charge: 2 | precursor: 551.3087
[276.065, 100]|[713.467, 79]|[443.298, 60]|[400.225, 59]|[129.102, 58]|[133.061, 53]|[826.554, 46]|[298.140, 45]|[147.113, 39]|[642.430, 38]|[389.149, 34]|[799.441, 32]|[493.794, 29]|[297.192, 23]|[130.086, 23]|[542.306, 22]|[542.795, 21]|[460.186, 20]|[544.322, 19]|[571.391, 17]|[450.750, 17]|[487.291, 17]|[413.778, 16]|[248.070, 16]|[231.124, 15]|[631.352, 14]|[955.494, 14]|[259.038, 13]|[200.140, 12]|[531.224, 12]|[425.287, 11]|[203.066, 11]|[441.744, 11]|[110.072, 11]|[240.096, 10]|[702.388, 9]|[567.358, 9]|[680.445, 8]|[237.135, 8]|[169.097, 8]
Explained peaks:
- 147.113: y1 +K
- 443.298: y4 +PAK
- 571.391: y5 +K
- 642.430: y6 +A
- 713.467: y7 +A
- 826.554: y8 +L
- 413.778: y8++
- 493.794: y9++ +C[Carbamidomethyl]
- 276.065: b2 +DC[Carbamidomethyl]
- 389.149: b3 +L
- 460.186: b4 +A
- 531.224: b5 +A
- 955.494: b9
- 129.102: y1-H2O
- 130.086: y1-NH3
- 425.287: y4-H2O
- 248.070: a2
- 542.306: parent-H2O++
- 542.795: parent-NH3++
- 169.097: int. PA
- 200.140: int. AK
- 297.192: int. AKP
Best match: DC[Carbamidomethyl]LAAKPAKK, 99%
Modifications: carbamidomethylation on C2
Calculated monoisotopic mass: 1100.6012 Da
Precursor mass error: +1.5 ppm
Intensity explained: 66%
Source protein: PsiF repeat family protein (C7S16_1000, A0AAW9CTR3)
Location: 51-60
Protein's organism: Burkholderia thailandensis
Neutral mass: 1100.603 Da

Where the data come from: Species in the dataset: Homo sapiens and Burkholderia thailandensis. Conditions of this sample: extract: total lysate (input); fraction: gel band 10. Protease: trypsin. The instrument in this experiment was Q Exactive.